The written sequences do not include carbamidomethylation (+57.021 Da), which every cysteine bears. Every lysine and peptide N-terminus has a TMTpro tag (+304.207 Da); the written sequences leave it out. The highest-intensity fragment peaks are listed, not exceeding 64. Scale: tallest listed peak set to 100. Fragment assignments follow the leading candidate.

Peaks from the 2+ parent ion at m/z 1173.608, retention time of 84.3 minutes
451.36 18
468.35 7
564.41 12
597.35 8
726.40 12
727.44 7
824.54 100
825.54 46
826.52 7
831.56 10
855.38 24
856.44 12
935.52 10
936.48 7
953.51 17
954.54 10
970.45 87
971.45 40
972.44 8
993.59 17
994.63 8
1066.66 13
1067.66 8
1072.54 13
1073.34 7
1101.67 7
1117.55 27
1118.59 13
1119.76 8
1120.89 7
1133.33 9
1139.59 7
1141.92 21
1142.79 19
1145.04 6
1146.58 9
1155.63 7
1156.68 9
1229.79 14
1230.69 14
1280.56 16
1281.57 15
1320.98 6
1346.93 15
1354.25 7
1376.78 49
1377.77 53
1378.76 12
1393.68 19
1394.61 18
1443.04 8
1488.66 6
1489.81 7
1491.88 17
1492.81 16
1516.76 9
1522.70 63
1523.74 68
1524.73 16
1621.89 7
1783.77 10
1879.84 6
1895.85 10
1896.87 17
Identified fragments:
| m/z | ion |
|---|---|
| 451.36 | y1 |
| 564.41 | y2 |
| 727.44 | y3 |
| 824.54 | y4 |
| 1066.66 | y6 |
| 1229.79 | y7 |
| 1376.78 | y8 |
| 1491.88 | y9 |
| 468.35 | b1 |
| 597.35 | b2 |
| 726.40 | b3 |
| 855.38 | b4 |
| 970.45 | b5 |
| 1117.55 | b6 |
| 1280.56 | b7 |
| 1393.68 | b8 |
| 1522.70 | b9 |
| 1895.85 | b12 |
| 935.52 | y5-H2O |
| 953.51 | y5 or b5-NH3 |
| 825.54 | y4 isotope |
| 856.44 | b4 isotope |
| 971.45 | b5 isotope |
| 1067.66 | y6 isotope |
| 1118.59 | b6 isotope |
| 1230.69 | y7 isotope |
| 1281.57 | b7 isotope |
| 1394.61 | b8 isotope |
| 1492.81 | y9 isotope |
| 1523.74 | b9 isotope |
Rank 1: YEEEN(deam)FYLEPYLK (0.99)
Molecular formula: C99[13C]14H162N16[15N]4O33
Monoisotopic mass: 2345.1964 Da
Explained intensity: 67%
Organism: Homo sapiens

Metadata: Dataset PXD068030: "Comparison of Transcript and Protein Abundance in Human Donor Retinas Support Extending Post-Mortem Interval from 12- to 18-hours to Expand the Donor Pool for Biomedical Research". Sample origin: Homo sapiens. Conditions of this sample: material: retina (macular punch inferior to fovea); mixed in multiplex: post-mortem interval 12 h and 18 h, 7 donors; fraction: high pH fraction 22% acetonitrile. The sample was digested using trypsin. Note that the data were acquired on Orbitrap Eclipse with CID fragmentation. The fragment scans are low resolution (about ±0.5 m/z).